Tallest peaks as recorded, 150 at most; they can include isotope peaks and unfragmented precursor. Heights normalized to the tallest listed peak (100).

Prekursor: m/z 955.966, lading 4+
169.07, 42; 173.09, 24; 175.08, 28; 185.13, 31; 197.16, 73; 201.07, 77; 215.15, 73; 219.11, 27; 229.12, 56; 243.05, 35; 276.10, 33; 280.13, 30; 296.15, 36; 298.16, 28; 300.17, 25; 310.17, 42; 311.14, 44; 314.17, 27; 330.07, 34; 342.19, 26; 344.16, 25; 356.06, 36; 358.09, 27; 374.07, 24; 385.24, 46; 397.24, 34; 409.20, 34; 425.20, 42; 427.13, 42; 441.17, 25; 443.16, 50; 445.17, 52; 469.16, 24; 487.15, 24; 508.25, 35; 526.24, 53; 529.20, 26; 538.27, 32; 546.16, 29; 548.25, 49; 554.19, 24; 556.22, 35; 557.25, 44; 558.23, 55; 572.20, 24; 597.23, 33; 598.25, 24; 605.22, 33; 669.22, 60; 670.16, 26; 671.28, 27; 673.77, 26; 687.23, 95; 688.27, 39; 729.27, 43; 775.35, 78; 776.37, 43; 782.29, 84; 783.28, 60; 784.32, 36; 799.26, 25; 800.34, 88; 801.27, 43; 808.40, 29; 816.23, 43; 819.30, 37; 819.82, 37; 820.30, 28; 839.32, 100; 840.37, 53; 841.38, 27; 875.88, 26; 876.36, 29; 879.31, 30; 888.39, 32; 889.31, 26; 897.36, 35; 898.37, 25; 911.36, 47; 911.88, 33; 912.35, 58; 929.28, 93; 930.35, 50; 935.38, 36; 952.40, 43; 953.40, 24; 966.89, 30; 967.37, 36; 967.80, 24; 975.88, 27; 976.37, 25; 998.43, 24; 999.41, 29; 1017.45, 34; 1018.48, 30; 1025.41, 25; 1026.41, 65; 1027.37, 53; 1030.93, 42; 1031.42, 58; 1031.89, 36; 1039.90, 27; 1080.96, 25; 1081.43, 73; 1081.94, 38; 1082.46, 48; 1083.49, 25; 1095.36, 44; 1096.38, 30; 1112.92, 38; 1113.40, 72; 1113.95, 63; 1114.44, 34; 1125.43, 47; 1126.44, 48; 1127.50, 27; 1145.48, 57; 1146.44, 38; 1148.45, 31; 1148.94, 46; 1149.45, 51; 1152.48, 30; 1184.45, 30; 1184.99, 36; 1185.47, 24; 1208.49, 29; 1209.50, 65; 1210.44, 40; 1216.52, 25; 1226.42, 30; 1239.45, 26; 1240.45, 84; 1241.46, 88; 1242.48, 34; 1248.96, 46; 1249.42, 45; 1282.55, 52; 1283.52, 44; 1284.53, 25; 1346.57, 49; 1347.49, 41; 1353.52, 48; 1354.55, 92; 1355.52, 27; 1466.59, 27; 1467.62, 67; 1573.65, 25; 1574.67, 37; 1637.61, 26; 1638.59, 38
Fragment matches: 175.08 = y1, 215.15 = a2, 243.05 = b2, 314.17 = b3, 344.16 = b6^2, 385.24 = y3, 443.16 = b4, 548.25 = y4, 554.19 = b5-H2O, 572.20 = b5, 673.77 = y11^2, 687.23 = b6, 688.27 = b6 13C, 782.29 = y6, 800.34 = b7, 801.27 = b7 13C, 839.32 = y7, 840.37 = y7 13C, 875.88 = y14^2, 911.36 = b8-H2O or y15^2, 929.28 = b8, 930.35 = b8 13C, 952.40 = y8, 953.40 = y8 13C, 975.88 = y16^2, 998.43 = a9, 1026.41 = b9, 1027.37 = b9 13C, 1081.43 = y9, 1112.92 = y18^2, 1113.40 = b10, 1148.94 = y19^2, 1208.49 = b11-H2O, 1209.50 = y10, 1210.44 = y10 13C, 1226.42 = b11, 1346.57 = y11, 1347.49 = y11 13C, 1354.55 = y23^2, 1637.61 = y13
Plausible peptides:
#1 EIAEEDIEPSIVEAAFQQAIYQHQEIGSM[Oxidation]YPLR [confident]
Mods: oxidation on M29
Elemental formula: C169H258N42O57S
Intensity explained: 32%
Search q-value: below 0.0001
Source protein: Peptidase M16C associated (Tery_1179, Q116N7)
Protein positions: 380-412
Protein's organism: Trichodesmium erythraeum
Measured neutral mass: 3819.835 Da
Order not fixed by the main ion series: E1-I2, V12-A14, F16-Q17, Q18-A19, Y21-Q22, S28-M29, P31-L32

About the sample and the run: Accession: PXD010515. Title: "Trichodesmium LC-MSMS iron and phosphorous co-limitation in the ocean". The sample originates from Trichodesmium erythraeum IMS101. Conditions of this sample: strain: IMS101. The sample was digested using trypsin. Acquired on Orbitrap Fusion. Fragment tolerance: 0.5 m/z.